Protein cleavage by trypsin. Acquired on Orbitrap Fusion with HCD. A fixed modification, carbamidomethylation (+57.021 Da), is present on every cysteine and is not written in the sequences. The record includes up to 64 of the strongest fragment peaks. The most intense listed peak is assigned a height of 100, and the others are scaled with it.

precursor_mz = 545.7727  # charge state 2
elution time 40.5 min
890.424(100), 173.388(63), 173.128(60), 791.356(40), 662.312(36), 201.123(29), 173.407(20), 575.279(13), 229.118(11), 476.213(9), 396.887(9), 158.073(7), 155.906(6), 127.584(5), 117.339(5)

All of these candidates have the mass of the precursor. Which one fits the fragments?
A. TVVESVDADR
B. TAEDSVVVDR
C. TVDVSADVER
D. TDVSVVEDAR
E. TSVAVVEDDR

Candidate A, TVVESVDADR. Matched b and y fragment ions: 6 for A, 0 for B, 2 for C, 0 for D and 0 for E.

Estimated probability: 0.99
Assignments:
m/z 173.128: a(2)
m/z 201.123: b(2)
m/z 229.118: int(VE)
m/z 476.213: y(4)
m/z 575.279: y(5)
m/z 662.312: y(6)
m/z 791.356: y(7)
m/z 890.424: y(8)